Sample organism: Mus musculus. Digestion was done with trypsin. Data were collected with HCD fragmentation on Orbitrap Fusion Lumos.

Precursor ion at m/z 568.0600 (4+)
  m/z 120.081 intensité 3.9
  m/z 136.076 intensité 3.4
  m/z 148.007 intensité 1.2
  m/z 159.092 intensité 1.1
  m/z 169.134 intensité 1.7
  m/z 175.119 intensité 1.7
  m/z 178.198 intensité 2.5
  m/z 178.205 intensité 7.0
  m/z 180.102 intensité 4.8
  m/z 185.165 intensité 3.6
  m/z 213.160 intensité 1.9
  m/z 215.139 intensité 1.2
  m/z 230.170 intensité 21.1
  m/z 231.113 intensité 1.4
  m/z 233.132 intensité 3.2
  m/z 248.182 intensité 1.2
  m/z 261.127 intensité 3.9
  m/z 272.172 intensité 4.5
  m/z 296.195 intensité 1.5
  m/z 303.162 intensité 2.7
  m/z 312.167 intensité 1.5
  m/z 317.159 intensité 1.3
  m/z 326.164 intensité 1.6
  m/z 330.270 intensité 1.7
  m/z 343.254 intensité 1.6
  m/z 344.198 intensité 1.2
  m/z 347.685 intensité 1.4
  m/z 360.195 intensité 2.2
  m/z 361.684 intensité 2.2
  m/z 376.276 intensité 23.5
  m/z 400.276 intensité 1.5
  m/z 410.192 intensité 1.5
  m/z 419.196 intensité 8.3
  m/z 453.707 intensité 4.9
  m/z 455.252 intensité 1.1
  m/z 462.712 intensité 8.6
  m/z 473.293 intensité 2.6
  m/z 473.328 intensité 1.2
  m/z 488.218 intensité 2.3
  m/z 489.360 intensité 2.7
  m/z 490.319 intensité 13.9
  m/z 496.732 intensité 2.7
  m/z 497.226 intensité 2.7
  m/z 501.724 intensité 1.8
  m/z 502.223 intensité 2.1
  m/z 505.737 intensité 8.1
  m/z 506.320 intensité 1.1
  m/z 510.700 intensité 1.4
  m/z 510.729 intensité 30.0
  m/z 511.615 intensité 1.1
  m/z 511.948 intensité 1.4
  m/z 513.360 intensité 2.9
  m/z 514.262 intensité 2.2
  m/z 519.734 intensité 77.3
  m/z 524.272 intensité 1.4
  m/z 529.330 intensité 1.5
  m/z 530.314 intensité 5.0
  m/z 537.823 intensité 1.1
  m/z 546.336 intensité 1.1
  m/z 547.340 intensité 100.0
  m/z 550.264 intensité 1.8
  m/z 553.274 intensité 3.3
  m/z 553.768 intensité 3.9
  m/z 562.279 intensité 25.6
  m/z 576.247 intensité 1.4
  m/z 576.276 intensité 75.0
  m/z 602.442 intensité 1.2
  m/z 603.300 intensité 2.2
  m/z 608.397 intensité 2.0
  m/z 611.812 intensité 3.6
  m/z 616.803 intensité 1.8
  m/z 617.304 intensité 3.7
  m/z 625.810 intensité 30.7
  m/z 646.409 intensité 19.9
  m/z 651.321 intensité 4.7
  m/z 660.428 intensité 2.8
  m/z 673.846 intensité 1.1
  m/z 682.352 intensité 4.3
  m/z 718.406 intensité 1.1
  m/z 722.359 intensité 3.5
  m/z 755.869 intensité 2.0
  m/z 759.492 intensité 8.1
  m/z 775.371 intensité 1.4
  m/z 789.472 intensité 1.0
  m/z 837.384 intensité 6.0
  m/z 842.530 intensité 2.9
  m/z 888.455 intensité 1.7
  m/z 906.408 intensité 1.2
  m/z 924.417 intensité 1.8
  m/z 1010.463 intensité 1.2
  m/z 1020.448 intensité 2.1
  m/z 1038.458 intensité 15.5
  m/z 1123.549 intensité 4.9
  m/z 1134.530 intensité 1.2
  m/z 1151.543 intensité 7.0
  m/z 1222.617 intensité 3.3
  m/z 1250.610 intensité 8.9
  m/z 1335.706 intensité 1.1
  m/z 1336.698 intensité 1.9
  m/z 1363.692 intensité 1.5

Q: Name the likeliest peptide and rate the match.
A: {"ELRDHADSNIVIM[+15.9949]LVGNK[+229.1629]": 0.99}

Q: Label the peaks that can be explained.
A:
* 547.340 = y3+
* 519.734 = b9++
* 576.276 = b10++
* 625.810 = b11++
* 510.729 = b9-H2O++
* 376.276 = y1+
* 230.170 = intact tag
* 646.409 = y4+
* 1038.458 = b9+
* 490.319 = y2+
* 1250.610 = b11+
* 462.712 = b8++
* 419.196 = b7++
* 759.492 = y5+
* 1151.543 = b10+
* 837.384 = b7+
* 530.314 = y3-NH3+
* 453.707 = b8-H2O++
* 1123.549 = a10+
* 651.321 = b5+
* 682.352 = b12++
* 261.127 = internal IM[+15.9949]
* 185.165 = internal IV-CO
* 722.359 = b6+
* 1222.617 = a11+
* 233.132 = internal IM[+15.9949]-CO
* 842.530 = y6-CH4SO+
* 473.293 = y2-NH3+
* 360.195 = internal VIM[+15.9949]
* 361.684 = b6++
* 514.262 = b4+
* 1020.448 = b9-H2O+
* 755.869 = b13++
* 213.160 = internal IV
* 924.417 = b8+
* 616.803 = b11-H2O++
* 326.164 = b5++
* 1363.692 = b12+
* 529.330 = y3-H2O+
* 410.192 = b7-H2O++
* 317.159 = b5-H2O++
* 215.139 = a2+
* 906.408 = b8-H2O+
* 1010.463 = a9+
* 1335.706 = a12+

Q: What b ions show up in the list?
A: b4, b5, b6, b7, b8, b9, b10, b11, b12 and b13.

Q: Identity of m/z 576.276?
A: The signal at m/z 576.276 corresponds to b10++, namely the first 10 residues (ELRDHADSNI), charge 2+.

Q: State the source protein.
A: Ras-related protein Rab-11B (Rab11b, P46638), residues 108 to 125 (other genes whose proteins hold it: 1).

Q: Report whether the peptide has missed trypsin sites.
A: The missed-cleavage count is 1, with no cut after R3.